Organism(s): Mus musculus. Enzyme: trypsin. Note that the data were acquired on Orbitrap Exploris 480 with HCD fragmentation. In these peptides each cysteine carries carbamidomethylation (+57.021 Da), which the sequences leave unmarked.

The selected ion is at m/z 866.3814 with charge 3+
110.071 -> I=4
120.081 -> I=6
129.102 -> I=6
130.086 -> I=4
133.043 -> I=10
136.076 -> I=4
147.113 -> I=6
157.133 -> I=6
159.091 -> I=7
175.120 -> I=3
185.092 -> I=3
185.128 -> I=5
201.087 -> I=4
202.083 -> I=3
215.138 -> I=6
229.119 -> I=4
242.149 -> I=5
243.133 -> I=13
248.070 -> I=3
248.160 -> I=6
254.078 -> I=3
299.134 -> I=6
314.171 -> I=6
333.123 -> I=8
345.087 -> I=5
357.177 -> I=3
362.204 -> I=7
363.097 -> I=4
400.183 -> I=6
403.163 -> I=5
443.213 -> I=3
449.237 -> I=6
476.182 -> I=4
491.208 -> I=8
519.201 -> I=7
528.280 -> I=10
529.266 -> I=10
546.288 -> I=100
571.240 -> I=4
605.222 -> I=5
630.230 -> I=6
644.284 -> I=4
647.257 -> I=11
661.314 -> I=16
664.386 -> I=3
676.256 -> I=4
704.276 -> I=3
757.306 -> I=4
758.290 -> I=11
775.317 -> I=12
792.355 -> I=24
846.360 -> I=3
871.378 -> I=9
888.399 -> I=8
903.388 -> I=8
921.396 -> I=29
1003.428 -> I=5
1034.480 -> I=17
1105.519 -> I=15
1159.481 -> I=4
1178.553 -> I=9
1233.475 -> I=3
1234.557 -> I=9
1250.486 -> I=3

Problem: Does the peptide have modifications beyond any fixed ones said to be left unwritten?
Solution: No, nothing to report.

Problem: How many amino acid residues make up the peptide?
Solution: Its length is 23 residues.

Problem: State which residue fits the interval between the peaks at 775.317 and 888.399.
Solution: Spacing 113.082 -> leucine or isoleucine (L/I), residue mass 113.084.

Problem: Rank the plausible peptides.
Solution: MSNWQGAIDSCLEALEMDPSNTK (99%)

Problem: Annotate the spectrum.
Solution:
y1-H2O 129.102
y1-NH3 130.086
Imm-C(cam) 133.043
y1 147.113
internal AI-CO 157.133
Imm-W 159.091
internal PS 185.092
internal AI 185.128
internal EA 201.087
internal SN 202.083
internal LE-CO 215.138
internal ID 229.119
internal GAI 242.149
internal LE 243.133
internal SC 248.070
y2 248.160
internal PSN 299.134
internal LEA 314.171
b3 333.123
internal DSC-H2O 345.087
internal GAID 357.177
y3 362.204
internal DSC 363.097
internal PSNT 400.183
internal CLE 403.163
internal EALE 443.213
y4 449.237
internal IDSC 476.182
a4 491.208
b4 519.201
y5-H2O 528.280
y5-NH3 529.266
y5 546.288
b5-NH3 630.230
y6-NH3 644.284
b5 647.257
y6 661.314
b6 704.276
b7-H2O 757.306
b7-NH3 758.290
b7 775.317
y7 792.355
y15-H2O(2+) 846.360
b8-NH3 871.378
b8 888.399
y8-H2O 903.388
y8 921.396
b9 1003.428
y9 1034.480
y10 1105.519
y11 1234.557
b11 1250.486

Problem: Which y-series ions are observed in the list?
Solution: y1, y2, y3, y4, y5, y6, y7, y8, y9, y10 and y11.